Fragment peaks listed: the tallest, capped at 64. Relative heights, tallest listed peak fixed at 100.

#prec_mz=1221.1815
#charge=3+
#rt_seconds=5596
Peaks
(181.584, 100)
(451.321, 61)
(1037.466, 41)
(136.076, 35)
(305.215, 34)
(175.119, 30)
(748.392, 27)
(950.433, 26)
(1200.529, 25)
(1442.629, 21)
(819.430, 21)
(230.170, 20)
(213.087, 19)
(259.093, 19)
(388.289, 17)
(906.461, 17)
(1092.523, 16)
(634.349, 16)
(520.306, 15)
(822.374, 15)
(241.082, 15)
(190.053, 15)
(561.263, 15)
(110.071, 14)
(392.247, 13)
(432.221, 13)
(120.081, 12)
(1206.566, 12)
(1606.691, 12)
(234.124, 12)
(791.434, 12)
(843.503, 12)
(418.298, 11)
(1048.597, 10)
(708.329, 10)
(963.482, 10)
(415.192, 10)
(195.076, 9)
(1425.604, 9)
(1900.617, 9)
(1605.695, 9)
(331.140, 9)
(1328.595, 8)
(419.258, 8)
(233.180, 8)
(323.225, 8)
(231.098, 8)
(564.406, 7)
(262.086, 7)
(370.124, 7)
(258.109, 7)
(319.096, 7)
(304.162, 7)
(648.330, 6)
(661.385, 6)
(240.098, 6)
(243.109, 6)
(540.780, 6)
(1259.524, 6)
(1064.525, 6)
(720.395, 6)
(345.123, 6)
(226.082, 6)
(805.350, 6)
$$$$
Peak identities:
* 175.12 = y1
* 304.16 = y2
* 432.22 = y3
* 561.26 = y4
* 708.33 = y5
* 822.37 = y6
* 950.43 = y8
* 1037.47 = y9
* 1200.53 = y10
* 1328.60 = y11
* 1442.63 = y12
* 1605.70 = y13
* 392.25 = b1
* 520.31 = b2
* 634.35 = b3
* 748.39 = b4
* 819.43 = b5
* 906.46 = b6
* 963.48 = b7
* 1092.52 = b8
* 1206.57 = b9
* 415.19 = y3-NH3
* 805.35 = y6-NH3
* 1425.60 = y12-NH3
* 720.40 = a4
* 791.43 = a5
* 1064.53 = a8
* 240.10 = internal-EQ-H2O
* 243.11 = internal-QN
* 258.11 = internal-EQ
* 262.09 = internal-M(ox)N
* 120.08 = F immonium
* 136.08 = Y immonium
* 305.22 = tag ion
* 1606.69 = y13 13C
Candidates, best first:
- (tmtpro)-SQNNASGENFS(ph)QM(ox)NFYNQYSGANFEQER (prob. 99%)
Modified residues: a TMTpro tag on the N-terminus, phosphorylation on S11 and oxidation on M13 | Calculated monoisotopic mass: 3660.5174 Da | Precursor mass error: +1.4 ppm | Share of listed intensity explained: 55% | Bonds covered: 21 of 27 | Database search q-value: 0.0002 | From protein: Inner membrane complex protein 1c, putative (PF3D7_1003600, Q8IK01) | Observed mass: 3660.523 Da | Order taken from the database: F10-F15, G21-A22

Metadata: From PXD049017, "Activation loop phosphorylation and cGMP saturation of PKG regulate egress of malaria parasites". The analysed material came from Plasmodium falciparum 3D7. Experimental condition: strain: 3D7; material: schizonts; treatment: compound 2 for 2 h then washout for 15 min; extract: phosphopeptides (SMOAC TiO2 and Fe-NTA), high pH reversed-phase fraction; tmt mix: PKG-GFP control, pkg T695A and pkg T695E lines (rapamycin treated), 3 biological x 2 technical replicates; fraction: 4. Enzymatic digestion was performed using trypsin. Spectra were recorded on Orbitrap Eclipse using HCD fragmentation.